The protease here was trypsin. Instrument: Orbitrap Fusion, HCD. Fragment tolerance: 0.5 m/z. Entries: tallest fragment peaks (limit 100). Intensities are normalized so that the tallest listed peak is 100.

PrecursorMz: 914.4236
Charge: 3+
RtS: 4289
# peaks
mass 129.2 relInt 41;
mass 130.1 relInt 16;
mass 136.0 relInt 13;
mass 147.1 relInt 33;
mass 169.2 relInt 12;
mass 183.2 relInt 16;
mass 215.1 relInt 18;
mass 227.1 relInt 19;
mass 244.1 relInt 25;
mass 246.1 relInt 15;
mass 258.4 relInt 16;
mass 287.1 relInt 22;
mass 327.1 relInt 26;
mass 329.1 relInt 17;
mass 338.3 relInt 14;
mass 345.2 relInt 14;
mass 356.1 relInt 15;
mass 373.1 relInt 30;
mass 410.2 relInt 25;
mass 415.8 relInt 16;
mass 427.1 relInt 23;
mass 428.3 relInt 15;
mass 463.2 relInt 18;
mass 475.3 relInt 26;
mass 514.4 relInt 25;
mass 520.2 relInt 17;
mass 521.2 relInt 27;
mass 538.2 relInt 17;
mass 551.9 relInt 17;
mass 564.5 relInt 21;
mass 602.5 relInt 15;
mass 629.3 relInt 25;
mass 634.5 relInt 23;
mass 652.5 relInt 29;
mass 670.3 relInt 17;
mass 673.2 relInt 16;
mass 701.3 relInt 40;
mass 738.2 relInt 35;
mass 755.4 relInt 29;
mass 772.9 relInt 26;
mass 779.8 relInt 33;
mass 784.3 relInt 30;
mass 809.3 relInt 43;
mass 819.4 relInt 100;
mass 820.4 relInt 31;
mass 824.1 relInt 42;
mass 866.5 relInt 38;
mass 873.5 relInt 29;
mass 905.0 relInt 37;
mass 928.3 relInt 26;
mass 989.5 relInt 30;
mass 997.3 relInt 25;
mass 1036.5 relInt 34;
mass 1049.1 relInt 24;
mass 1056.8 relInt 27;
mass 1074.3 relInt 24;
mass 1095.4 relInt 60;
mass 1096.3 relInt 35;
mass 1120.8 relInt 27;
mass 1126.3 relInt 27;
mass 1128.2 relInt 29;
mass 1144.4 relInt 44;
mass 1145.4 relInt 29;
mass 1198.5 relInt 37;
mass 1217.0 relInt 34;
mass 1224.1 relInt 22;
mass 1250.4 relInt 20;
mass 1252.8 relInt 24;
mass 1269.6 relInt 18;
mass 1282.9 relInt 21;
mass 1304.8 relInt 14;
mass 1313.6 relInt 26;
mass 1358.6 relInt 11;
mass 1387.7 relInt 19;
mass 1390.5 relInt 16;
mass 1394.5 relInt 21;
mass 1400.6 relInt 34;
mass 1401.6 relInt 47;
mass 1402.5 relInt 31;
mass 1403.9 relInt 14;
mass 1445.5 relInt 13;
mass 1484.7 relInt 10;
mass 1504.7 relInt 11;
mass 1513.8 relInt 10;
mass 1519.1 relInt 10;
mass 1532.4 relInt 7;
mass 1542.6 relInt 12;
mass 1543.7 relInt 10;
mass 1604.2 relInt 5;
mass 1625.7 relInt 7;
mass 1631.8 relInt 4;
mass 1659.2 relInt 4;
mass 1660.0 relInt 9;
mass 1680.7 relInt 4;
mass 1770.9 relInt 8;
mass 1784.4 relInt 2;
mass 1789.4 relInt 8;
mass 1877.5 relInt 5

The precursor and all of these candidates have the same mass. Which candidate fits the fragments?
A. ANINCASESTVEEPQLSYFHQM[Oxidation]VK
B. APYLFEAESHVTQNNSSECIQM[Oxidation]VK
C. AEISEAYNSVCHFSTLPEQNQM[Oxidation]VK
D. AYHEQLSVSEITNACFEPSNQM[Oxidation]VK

D
Matched b and y ions: 4 for A, 8 for B, 9 for C and 17 for D.

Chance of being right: 0.99
Marked peaks:
819.4: y7
1095.4: y9
1144.4: b10
824.1: b15^2
129.2: y1-H2O
1198.5: y10
1096.3: y9 iso1
147.1: y1
820.4: y7 iso1
1145.4: b10 iso1
1120.8: y20^2
521.2: y4
928.3: b8
629.3: b11^2 or b5
410.2: y7^2
1269.6: y11
246.1: y2
136.0: immonium Y
1358.6: b12
1484.7: y13